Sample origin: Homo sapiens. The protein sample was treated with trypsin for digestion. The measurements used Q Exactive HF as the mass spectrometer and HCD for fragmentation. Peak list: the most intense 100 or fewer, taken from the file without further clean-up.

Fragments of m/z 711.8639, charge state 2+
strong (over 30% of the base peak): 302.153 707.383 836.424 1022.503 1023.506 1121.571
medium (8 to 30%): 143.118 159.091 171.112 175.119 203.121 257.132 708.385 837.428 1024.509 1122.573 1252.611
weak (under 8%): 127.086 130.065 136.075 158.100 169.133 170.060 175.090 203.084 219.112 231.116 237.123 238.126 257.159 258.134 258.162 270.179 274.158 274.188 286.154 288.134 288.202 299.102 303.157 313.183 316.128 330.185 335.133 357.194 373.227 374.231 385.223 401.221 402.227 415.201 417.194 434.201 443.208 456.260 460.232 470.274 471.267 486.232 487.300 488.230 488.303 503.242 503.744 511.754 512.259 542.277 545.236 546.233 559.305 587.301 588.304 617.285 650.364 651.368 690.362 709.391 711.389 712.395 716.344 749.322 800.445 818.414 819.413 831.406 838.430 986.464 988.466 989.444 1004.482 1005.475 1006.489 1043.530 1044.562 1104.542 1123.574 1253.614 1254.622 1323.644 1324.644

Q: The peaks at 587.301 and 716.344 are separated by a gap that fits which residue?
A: The gap comes to 129.043. The residue that fits is glutamate (E), residue mass 129.043.

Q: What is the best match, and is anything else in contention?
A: VAMVWEGYNVVR
Chance of being right: 0.99

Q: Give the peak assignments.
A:
| m/z | ion |
|---|---|
| 136.08 | imm Y |
| 143.12 | a2 |
| 159.09 | imm W |
| 171.11 | b2 |
| 175.09 | internal AM-CO |
| 175.12 | y1 |
| 203.08 | internal AM |
| 203.12 | internal MV-CO |
| 231.12 | internal MV |
| 257.16 | y2-NH3 |
| 258.16 | internal VW-CO |
| 274.16 | a3 |
| 274.19 | y2 |
| 286.15 | internal VW |
| 288.13 | internal WE-CO |
| 302.15 | b3 |
| 303.16 | b3 isotope |
| 316.13 | internal WE |
| 335.13 | internal GYN |
| 373.23 | a4 |
| 374.23 | a4 isotope |
| 401.22 | b4 |
| 402.23 | b4 isotope |
| 417.19 | internal MVW |
| 434.20 | internal GYNV |
| 470.27 | y4-NH3 |
| 487.30 | y4 |
| 488.23 | internal AMVW |
| 488.30 | y4 isotope |
| 503.24 | y8-NH3^2+ |
| 503.74 | y8-NH3^2+ isotope |
| 511.75 | y8^2+ |
| 512.26 | y8^2+ isotope |
| 546.23 | internal MVWE |
| 559.31 | a5 |
| 587.30 | b5 |
| 588.30 | b5 isotope |
| 650.36 | y5 |
| 651.37 | y5 isotope |
| 690.36 | y6-NH3 |
| 707.38 | y6 |
| 708.39 | y6 isotope |
| 709.39 | y6 2nd isotope |
| 716.34 | b6 |
| 818.41 | y7-H2O |
| 819.41 | y7-H2O isotope |
| 836.42 | y7 |
| 837.43 | y7 isotope |
| 838.43 | y7 2nd isotope |
| 1005.48 | y8-NH3 |
| 1022.50 | y8 |
| 1023.51 | y8 isotope |
| 1024.51 | y8 2nd isotope |
| 1104.54 | y9-NH3 |
| 1121.57 | y9 |
| 1122.57 | y9 isotope |
| 1123.57 | y9 2nd isotope |
| 1252.61 | y10 |
| 1253.61 | y10 isotope |
| 1254.62 | y10 2nd isotope |
| 1323.64 | y11 |
| 1324.64 | y11 isotope |

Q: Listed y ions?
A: y1, y2, y4, y5, y6, y7, y8, y9, y10 and y11.